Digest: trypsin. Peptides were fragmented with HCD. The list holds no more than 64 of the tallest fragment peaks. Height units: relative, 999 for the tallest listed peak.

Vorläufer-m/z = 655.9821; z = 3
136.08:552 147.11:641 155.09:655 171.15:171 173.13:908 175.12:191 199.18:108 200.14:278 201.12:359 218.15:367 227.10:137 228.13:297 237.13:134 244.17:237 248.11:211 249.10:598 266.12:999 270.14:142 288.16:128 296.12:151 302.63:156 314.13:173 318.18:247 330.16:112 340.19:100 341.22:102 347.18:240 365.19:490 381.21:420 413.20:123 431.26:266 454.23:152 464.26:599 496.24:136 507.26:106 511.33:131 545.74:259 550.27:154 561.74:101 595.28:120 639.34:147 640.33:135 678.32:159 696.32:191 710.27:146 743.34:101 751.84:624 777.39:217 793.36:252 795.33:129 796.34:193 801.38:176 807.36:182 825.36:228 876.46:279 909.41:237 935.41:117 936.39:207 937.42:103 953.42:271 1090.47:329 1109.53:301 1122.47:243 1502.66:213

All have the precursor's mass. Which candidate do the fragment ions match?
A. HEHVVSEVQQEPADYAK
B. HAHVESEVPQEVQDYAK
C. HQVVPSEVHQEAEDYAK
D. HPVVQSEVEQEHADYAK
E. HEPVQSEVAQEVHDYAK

The answer is C. How many b and y ions does each candidate match? 5 for A, 5 for B, 20 for C, 10 for D and 7 for E.

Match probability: 99%
Fragment assignments: [(266.12, "b2"), (147.11, "y1"), (751.84, "y13²⁺"), (464.26, "b4"), (249.10, "b2-NH3"), (136.08, "Imm-Y"), (365.19, "b3"), (381.21, "y3"), (218.15, "y2"), (201.12, "y2-NH3"), (1090.47, "y9"), (228.13, "internal-QV"), (876.46, "b8"), (200.14, "y2-H2O"), (953.42, "y8"), (545.74, "y9²⁺"), (793.36, "b14²⁺"), (347.18, "b3-H2O"), (825.36, "y7"), (777.39, "b7"), (1502.66, "y13"), (248.11, "b2-H2O"), (936.39, "y8-NH3"), (696.32, "y6"), (801.38, "y14²⁺"), (314.13, "internal-PSE"), (678.32, "internal-PSEVHQ"), (296.12, "internal-PSE-H2O"), (496.24, "y4"), (237.13, "internal-VH"), (413.20, "internal-VPSE"), (595.28, "y10²⁺"), (935.41, "y8-H2O"), (507.26, "b9²⁺"), (743.34, "y13-NH3²⁺")]